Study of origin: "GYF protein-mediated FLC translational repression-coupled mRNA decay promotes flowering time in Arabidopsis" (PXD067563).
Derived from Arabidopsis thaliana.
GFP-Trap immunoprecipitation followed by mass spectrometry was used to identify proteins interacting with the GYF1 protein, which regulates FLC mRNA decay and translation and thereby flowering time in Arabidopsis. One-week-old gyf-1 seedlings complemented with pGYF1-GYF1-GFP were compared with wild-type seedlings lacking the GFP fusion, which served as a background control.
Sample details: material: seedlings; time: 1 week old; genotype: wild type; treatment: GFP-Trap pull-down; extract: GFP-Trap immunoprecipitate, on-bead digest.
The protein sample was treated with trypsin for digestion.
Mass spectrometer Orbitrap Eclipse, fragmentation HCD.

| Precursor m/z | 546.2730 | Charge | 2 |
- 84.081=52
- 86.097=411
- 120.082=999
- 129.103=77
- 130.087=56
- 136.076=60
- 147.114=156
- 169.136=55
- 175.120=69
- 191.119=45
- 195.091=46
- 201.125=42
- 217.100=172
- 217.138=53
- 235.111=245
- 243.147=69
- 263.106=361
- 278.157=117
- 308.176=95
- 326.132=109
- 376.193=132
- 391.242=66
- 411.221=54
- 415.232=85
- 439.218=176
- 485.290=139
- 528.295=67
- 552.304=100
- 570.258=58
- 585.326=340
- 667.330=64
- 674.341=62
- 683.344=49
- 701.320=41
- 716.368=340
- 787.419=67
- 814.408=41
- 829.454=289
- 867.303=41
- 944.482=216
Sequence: FDLMGHIMK (0.99)
Precursor error: +1.0 ppm | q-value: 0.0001 | Stretches of unproven order: G5-H6
Peak identities: 147.114: y1, 278.157: y2, 391.242: y3, 585.326: y5, 716.368: y6, 829.454: y7, 415.232: y7 2+, 944.482: y8, 263.106: b2, 376.193: b3, 701.320: b6, 814.408: b7, 129.103: y1-H2O, 130.087: y1-NH3, 235.111: a2, 195.091: GH internal, 308.176: GHI internal, 326.132: MGH internal, 439.218: LMGH internal, 84.081: immonium K-NH3, 86.097: immonium L/I, 120.082: immonium F